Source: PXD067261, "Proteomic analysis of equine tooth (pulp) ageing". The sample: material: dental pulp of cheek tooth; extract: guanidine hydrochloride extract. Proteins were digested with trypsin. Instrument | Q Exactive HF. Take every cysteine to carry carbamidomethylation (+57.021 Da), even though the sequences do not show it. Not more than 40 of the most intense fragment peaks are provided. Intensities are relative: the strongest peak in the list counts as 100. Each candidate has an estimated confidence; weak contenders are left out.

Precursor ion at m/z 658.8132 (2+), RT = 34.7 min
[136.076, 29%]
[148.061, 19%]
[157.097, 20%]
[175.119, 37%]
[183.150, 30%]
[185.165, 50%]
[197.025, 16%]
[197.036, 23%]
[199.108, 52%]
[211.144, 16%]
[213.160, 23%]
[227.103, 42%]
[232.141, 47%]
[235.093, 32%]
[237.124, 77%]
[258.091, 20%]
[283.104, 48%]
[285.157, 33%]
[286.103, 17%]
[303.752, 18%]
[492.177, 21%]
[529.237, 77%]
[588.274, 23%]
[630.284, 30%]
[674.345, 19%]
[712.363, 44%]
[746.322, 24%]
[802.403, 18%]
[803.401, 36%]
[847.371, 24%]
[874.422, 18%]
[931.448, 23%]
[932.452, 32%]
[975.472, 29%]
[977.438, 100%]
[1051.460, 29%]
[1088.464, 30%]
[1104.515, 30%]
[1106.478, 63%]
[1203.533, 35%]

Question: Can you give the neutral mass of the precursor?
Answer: First m/z − 1.00728, then × 2: 1315.612 Da.

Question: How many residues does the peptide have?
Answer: It has 11 residues.

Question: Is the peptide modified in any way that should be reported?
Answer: No, nothing to report.

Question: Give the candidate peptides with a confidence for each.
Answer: LPESERLPCSE (0.99)

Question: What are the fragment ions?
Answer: 148.061 y1, 183.150 a2, 211.144 b2, 235.093 y2, 492.177 y4, 712.363 b6, 977.438 y8, 1088.464 y9-H2O, 1106.478 y9, 1203.533 y10